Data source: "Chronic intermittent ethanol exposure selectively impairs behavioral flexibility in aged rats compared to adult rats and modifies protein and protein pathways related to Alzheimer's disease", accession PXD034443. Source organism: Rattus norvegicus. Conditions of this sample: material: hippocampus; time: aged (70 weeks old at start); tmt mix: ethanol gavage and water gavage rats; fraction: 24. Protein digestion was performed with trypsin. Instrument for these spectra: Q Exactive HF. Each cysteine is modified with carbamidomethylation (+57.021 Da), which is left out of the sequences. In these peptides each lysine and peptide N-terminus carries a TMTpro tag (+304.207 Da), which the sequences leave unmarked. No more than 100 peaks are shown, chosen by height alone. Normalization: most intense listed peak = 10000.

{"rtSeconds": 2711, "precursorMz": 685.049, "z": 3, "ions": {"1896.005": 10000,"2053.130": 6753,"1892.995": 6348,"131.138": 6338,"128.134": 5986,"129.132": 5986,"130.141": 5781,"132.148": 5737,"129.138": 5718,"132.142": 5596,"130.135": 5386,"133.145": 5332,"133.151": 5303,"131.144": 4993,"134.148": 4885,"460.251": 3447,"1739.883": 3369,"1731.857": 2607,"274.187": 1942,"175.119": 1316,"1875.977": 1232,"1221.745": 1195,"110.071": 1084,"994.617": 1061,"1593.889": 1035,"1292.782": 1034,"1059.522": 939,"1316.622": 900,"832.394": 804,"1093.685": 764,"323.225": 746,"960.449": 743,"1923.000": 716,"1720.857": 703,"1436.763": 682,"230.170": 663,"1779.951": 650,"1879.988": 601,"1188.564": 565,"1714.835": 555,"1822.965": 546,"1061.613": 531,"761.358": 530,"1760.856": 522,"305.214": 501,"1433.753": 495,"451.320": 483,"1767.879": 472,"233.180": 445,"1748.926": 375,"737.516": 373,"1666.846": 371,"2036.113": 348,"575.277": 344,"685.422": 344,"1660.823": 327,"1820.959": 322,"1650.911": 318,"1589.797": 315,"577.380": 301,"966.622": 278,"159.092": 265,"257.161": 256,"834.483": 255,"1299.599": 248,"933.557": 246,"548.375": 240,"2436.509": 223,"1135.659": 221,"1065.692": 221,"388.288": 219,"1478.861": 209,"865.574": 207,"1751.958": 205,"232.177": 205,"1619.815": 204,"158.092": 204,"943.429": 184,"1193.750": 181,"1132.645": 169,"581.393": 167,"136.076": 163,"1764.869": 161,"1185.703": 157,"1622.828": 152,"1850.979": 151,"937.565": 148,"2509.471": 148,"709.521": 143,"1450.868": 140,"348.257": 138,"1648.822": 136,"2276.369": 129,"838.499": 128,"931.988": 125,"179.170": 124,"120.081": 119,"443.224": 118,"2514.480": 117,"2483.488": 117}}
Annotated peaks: y1 175.119, y2 274.187, y4 460.251, y5 575.277, y6 761.358, y7 832.394, y8 960.449, y9 1059.522, y10 1188.564, y11 1316.622, b1 737.516, b2 865.574, b3 994.617, b4 1093.685, b5 1221.745, b6 1292.782, b7 1478.861, b8 1593.889, b9 1650.911, b10 1779.951, y1-NH3 158.092, y2-NH3 257.161, y4-NH3 443.224, y8-NH3 943.429, y11-NH3 1299.599, a1 709.521, a3 966.622, a4 1065.692, a5 1193.750, a7 1450.868, a10 1751.958, precursor 2053.130, W immonium 159.092, intact tag 305.214, reporter 128.134, reporter 129.132, reporter 129.138, reporter 130.135, reporter 130.141, reporter 131.138, reporter 131.144, reporter 132.142, reporter 132.148, reporter 133.145, reporter 133.151, reporter 134.148
Putative peptide: KQEVQAWDGEVR
Match confidence: almost certain
Mods: only the fixed ones; Formula: C78[13C]14H147N21[15N]4O27; Share of listed intensity explained: 70%; Cleavages seen: 11 of 11; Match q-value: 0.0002; Source protein: Ubiquitin carboxyl-terminal hydrolase (Usp5, A6ILL7); Position in protein: 163-174; Species: Rattus norvegicus; Measured neutral mass: 2052.125 Da; Order not fixed by the main ion series: none